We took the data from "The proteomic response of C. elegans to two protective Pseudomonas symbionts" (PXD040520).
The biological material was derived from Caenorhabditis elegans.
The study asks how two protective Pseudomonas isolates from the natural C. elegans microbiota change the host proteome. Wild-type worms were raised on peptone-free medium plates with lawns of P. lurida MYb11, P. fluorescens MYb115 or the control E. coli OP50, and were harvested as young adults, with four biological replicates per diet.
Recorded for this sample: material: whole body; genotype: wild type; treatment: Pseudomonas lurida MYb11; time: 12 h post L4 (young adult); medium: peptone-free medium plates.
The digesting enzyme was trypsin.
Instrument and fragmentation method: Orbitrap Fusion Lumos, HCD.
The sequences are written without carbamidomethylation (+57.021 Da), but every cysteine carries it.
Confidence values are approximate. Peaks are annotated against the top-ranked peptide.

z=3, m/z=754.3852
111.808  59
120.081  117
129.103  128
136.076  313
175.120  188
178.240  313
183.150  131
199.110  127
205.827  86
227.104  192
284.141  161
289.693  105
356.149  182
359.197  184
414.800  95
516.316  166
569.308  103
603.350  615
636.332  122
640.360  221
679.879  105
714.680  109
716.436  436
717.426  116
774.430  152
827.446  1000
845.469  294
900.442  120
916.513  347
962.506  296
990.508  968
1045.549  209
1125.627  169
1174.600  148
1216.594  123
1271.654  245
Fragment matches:
  516.316 y4
  603.350 y5 +S
  716.436 y6 +I
  845.469 y7 +E
  916.513 y8 +A
  1045.549 y9 +E
  1174.600 y10 +E
  1271.654 y11 +P
  636.332 y11 2+
  827.446 b6
  990.508 b7 +Y
  1216.594 b9 +PE
  199.110 int(PE-CO)
  227.104 int(PE)
  356.149 int(PEE)
  136.076 imm(Y)
Call: RIWELEYPEEAEISLDRL
Probability: 99%
PTMs: none
Error: -1.7 ppm
Cleavages seen: 9 of 17
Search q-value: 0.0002
Source protein: Protein unc-87 (unc-87, P37806)
Taxon: Caenorhabditis elegans
Precursor neutral mass: 2260.134 Da